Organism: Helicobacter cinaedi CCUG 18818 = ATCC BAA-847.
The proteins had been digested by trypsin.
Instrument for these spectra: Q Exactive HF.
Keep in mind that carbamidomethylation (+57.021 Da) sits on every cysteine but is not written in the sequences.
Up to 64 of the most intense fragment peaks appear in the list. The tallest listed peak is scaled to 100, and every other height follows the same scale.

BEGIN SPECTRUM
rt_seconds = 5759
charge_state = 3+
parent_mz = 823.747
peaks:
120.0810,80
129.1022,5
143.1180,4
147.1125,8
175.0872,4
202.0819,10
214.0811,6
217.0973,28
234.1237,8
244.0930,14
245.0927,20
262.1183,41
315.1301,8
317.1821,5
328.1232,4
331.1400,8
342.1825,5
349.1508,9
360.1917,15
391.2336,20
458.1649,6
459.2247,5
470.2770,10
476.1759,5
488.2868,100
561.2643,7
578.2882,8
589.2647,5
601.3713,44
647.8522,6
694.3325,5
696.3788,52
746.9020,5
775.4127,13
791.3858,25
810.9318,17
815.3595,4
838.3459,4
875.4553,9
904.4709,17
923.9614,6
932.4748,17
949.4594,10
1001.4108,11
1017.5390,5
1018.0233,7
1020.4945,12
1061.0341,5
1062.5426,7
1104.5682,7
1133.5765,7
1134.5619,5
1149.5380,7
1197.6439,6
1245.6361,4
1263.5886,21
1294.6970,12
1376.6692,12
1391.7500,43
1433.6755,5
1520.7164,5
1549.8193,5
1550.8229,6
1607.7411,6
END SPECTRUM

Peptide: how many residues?
23 residues.

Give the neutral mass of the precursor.
2468.219 Da, i.e. (m/z − 1.00728) × 3.

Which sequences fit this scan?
{"FNSSGINEAGTPPPRPMDIPPFK": "99%"}

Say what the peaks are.
immonium F = 120.0810; y1-H2O = 129.1022; y1 = 147.1125; int. NS = 202.0819; a2 = 234.1237; int. NE = 244.0930; b2-NH3 = 245.0927; b2 = 262.1183; int. NEA = 315.1301; b3-H2O = 331.1400; int. PPF = 342.1825; b3 = 349.1508; y3 = 391.2336; y4-H2O = 470.2770; b5-NH3 = 476.1759; y4 = 488.2868; b6-NH3 = 589.2647; y5 = 601.3713; y11++ = 647.8522; int. PPRPMD = 694.3325; y12++ = 696.3788; y13++ = 746.9020; y14++ = 775.4127; y15++ = 810.9318; y16++ = 875.4553; y17-NH3++ = 923.9614; y17++ = 932.4748; y20++ = 1061.0341; y21++ = 1104.5682; y10 = 1197.6439; y11 = 1294.6970; y12 = 1391.7500; y14 = 1549.8193; y14 isotope = 1550.8229

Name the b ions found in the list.
b2 and b3.